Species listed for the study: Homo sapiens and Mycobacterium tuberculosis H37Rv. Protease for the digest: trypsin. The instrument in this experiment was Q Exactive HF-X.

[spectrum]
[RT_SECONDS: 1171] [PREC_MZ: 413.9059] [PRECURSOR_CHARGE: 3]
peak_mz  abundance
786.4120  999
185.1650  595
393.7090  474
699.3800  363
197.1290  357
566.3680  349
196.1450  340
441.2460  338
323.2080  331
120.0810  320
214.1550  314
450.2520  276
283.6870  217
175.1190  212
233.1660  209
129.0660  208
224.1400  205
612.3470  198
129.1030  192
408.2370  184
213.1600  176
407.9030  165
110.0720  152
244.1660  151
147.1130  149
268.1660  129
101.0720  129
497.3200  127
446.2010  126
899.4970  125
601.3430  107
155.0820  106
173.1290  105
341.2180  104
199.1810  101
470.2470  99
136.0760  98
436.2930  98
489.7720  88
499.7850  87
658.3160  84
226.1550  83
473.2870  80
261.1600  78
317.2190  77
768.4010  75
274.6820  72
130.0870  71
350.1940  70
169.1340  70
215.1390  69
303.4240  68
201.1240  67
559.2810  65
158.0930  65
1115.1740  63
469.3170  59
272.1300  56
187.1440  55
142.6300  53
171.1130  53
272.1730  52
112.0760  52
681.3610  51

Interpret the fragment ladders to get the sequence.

Neutral precursor mass: 1238.696 Da, from m/z 413.9059 at charge 3+.

The y series goes from the C-terminus, and its starting value is water plus a proton (19.018):
y1 147.1130: +128.0952 = K
y2 244.1660: +97.0530 = P
y4 497.3200: +253.1540 = a gap that may be P + R (this step gives no order)
y5 612.3470: +115.0270 = D
y6 699.3800: +87.0330 = S
y7 786.4120: +87.0320 = S
Difference between MH+ and the last y ion: 453.29 = an open gap

With a proton (1.007) as the starting point, the b ladder from the N-terminus reads:
b(n) 341.2180: +340.2107 = an open gap
b(n) 899.4970: +558.2790 = an open gap
MH+ - H2O - last b ion: 322.20 = an open gap

Across the two ladders, b 341.2180 to the complement of y 786.4120: 113.08 = L/I
Across the two ladders, b 899.4970 to the complement of y 497.3200: 156.11 = R
Across the two ladders, b 899.4970 to the complement of y 244.1660: 97.05 = P

That gives [gap 340.2107]LSSDRPPK; these steps do not settle the rest. Any L could be I.

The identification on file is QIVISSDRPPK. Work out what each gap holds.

- QIV: calculated 340.211, observed 340.2107
The peptide's calculated mass is 1238.698 Da.

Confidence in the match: 0.99
Fragment assignments: {"y(7)": 786.41, "IV-CO internal": 185.17, "y(7)²⁺": 393.71, "y(6)": 699.38, "b(8)-H2O²⁺": 441.25, "b(3)-H2O": 323.21, "a(2)": 214.16, "b(8)²⁺": 450.25, "b(2)-H2O": 224.14, "y(5)": 612.35, "y(1)-H2O": 129.10, "precursor-H2O³⁺ M+1": 408.24, "IV internal": 213.16, "precursor-H2O³⁺": 407.90, "y(2)": 244.17, "y(1)": 147.11, "a(1)": 101.07, "y(4)": 497.32, "SSDR internal": 446.20, "b(8)": 899.50, "IS-CO internal": 173.13, "b(3)": 341.22, "b(4)-H2O": 436.29, "b(9)-H2O²⁺": 489.77, "y(9)²⁺": 499.79, "y(2)-H2O": 226.16, "y(7)-H2O": 768.40, "y(1)-NH3": 130.09, "y(6)²⁺": 350.19, "IS internal": 201.12, "y(3)²⁺": 171.11}